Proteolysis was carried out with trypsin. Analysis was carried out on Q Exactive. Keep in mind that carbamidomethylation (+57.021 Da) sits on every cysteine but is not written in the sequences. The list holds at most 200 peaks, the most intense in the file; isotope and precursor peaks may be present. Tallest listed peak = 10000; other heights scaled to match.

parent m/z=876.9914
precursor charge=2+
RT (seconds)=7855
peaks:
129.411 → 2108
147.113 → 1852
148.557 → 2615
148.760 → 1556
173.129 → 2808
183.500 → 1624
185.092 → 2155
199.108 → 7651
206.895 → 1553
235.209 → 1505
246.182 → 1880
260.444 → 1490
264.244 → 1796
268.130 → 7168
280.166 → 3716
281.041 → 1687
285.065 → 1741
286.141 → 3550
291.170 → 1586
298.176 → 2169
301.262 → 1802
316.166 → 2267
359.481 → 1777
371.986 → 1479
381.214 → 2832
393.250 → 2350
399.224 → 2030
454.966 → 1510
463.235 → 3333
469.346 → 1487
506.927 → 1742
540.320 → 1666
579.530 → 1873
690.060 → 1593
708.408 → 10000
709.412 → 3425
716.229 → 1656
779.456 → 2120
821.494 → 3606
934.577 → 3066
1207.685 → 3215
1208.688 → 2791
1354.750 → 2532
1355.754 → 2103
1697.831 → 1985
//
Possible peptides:
  TPSIFSWILPAFFVK: 0.99
Mods: none
Theoretical neutral mass: 1751.9651 Da
Precursor error: +1.8 ppm
Intensity explained: 65%
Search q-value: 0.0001
Ion assignments: 147.113: y1, 185.092: internal-PS, 199.108: b2, 246.182: y2, 268.130: b3-H2O, 280.166: internal-PSI-H2O, 286.141: b3, 298.176: internal-PSI, 316.166: internal-PAF, 381.214: b4-H2O, 393.250: y3, 399.224: b4, 463.235: internal-PAFF, 540.320: y4, 708.408: y6, 709.412: y6 iso1, 821.494: y7, 934.577: y8, 1207.685: y10, 1208.688: y10 iso1, 1354.750: y11, 1355.754: y11 iso1